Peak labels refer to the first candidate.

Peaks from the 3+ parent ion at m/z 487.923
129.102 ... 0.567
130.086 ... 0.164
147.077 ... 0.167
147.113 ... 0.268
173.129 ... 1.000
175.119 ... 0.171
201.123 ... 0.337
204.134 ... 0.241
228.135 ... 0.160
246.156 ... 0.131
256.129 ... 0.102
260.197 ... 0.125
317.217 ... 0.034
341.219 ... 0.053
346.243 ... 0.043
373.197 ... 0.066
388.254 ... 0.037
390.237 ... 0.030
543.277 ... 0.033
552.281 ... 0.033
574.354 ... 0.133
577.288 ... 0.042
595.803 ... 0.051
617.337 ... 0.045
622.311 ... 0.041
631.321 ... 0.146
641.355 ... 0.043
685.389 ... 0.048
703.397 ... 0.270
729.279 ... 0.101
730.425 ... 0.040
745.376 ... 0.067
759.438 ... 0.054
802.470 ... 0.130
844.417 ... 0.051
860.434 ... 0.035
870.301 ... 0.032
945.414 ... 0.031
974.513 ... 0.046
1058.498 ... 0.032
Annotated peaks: y1-H2O (129.102) | y1-NH3 (130.086) | y1 (147.113) | a2 (173.129) | b2 (201.123) | y2 (204.134) | y3 (317.217) | y4 (388.254) | y10-H2O^2 (543.277) | y10^2 (552.281) | y11^2 (595.803) | y12-H2O^2 (622.311) | y12^2 (631.321) | y7 (759.438) | y9 (974.513)
Putative peptide: SIASESQENKAIGK - very high, 99%
Modified residues: none | Monoisotopic mass: 1460.7471 Da | Bonds covered: 9 of 13 | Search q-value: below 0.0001 | Source protein: Chromosome-associated kinesin KIF4 (Kif4, P33174) | Taxon: Mus musculus | Order not shown by the fragments: S1-I2, S6-Q7, E8-K10

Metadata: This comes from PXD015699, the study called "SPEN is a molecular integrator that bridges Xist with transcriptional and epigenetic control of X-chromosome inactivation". Sample species: Mus musculus. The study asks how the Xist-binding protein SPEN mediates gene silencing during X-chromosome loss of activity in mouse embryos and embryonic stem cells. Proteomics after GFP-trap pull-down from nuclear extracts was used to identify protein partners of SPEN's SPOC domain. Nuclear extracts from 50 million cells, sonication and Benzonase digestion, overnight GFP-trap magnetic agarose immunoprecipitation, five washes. The sample: material: nuclear extract; extract: GFP-trap immunoprecipitate. Protease used: trypsin. Spectra were acquired by HCD fragmentation; the instrument was Q Exactive HF-X.